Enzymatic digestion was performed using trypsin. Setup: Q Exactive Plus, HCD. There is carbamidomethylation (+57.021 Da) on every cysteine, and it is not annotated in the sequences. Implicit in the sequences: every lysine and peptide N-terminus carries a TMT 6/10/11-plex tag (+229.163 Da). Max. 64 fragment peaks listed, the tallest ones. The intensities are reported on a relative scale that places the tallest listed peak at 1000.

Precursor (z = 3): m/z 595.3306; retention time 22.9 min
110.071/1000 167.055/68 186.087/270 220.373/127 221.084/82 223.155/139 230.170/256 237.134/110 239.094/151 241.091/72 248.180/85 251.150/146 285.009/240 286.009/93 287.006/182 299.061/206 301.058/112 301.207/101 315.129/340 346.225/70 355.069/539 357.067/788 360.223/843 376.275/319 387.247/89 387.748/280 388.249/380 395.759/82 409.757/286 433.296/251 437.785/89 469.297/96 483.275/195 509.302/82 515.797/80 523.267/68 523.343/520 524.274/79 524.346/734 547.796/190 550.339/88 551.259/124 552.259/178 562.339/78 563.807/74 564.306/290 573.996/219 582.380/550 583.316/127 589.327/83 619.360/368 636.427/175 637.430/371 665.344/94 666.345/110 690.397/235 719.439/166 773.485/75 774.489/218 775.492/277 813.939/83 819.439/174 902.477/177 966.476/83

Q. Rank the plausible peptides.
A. APALHVM(+15.99)EAGEGK (almost certain)

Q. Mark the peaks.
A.
y1: 376.28
y2: 433.30
y3: 562.34
y4: 619.36
y5: 690.40
y6: 819.44
y7: 966.48
b1: 301.21
b3: 469.30
b4: 582.38
b5: 719.44
b5++: 360.22
b6++: 409.76
b7++: 483.28
b8++: 547.80
b9++: 583.32
y7-CH4SO: 902.48
y8-H2O++: 524.27
parent-CH4SO+++: 574.00
parent-H2O+++: 589.33
int AGEG: 315.13
int PALHVM(+15.99): 665.34
H immonium: 110.07
whole tag: 230.17

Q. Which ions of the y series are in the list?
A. y1, y2, y3, y4, y5, y6 and y7.